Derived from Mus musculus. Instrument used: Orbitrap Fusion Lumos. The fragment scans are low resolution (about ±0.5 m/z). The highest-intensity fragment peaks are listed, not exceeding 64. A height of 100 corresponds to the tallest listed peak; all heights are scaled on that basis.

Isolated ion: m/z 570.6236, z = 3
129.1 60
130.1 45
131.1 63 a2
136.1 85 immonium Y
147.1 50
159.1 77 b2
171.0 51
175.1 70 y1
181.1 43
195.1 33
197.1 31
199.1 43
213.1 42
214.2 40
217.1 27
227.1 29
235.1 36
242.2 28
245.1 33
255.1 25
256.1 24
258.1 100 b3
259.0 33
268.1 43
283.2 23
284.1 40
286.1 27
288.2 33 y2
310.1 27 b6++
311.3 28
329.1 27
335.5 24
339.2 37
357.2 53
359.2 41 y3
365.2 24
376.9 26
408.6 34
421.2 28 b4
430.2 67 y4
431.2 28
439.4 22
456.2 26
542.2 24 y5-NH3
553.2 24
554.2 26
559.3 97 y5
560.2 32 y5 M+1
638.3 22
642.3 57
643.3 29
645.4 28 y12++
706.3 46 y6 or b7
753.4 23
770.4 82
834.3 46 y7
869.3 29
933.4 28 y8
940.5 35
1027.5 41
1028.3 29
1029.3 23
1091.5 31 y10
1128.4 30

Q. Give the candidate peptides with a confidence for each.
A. SAVYPTSAVQM[+15.9949]EAALR [secure]